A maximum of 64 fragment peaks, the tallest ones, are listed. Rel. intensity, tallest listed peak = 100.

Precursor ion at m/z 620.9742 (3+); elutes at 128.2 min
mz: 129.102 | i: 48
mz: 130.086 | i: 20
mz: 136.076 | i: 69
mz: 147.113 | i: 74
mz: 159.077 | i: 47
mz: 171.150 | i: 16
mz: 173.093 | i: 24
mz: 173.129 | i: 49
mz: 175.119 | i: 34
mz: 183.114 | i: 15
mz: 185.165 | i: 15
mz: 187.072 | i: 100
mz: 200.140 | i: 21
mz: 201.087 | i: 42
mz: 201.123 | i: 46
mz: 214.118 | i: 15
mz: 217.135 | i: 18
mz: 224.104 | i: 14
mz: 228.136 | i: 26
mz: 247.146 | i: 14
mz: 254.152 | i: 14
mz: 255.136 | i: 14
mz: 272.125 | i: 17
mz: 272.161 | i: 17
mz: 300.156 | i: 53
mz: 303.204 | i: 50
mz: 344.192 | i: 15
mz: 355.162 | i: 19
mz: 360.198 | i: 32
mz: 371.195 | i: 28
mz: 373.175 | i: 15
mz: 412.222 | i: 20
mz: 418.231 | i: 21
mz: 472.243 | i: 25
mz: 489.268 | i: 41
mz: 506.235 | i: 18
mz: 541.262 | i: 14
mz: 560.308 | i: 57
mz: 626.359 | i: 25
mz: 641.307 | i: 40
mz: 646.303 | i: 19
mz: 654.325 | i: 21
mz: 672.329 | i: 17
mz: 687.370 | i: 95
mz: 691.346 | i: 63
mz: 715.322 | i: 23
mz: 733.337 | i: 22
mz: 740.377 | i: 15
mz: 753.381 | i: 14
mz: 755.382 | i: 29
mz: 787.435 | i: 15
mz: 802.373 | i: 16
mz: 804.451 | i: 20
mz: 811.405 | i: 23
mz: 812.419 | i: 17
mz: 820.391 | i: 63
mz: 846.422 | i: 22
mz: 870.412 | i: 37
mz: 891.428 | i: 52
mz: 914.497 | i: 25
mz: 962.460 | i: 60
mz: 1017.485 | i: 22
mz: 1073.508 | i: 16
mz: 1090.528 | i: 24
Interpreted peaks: y1-H2O 129.102, y1-NH3 130.086, y1 147.113, a2 159.077, internal AT 173.093, internal TV-CO 173.129, internal TV-H2O 183.114, b2 187.072, internal VQ-CO 200.140, internal AE 201.087, internal TV 201.123, internal VQ 228.136, internal AEA 272.125, a3 272.161, b3 300.156, y3 303.204, b4 371.195, internal AEAT 373.175, y4 418.231, y5-NH3 472.243, y5 489.268, y6 560.308, b7 672.329, y7 691.346, b8-H2O 753.381, y8-H2O 802.373, y8 820.391, y9 891.428, y10 962.460, y11-NH3 1073.508, y11 1090.528
Proposed peptide: DALAEATVQAAEMAADGVK
Estimated confidence: secure, 99%
Formula: C77H129N21O30S
Theoretical neutral mass: 1859.8935 Da
Precursor error: +3.9 ppm
Share of listed intensity explained: 59%
Backbone bonds with an ion: 14 of 18
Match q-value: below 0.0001
Protein's organism: Mus musculus
Measured neutral mass: 1859.901 Da

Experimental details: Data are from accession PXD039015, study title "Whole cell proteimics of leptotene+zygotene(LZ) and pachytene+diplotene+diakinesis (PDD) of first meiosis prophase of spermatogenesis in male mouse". Organism(s): Mus musculus. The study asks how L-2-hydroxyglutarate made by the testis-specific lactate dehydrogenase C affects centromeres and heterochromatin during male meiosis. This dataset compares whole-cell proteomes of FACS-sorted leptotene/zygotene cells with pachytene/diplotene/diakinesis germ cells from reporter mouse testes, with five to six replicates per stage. Proteins were digested with trypsin. Instrument: Q Exactive Plus (fragmentation by HCD).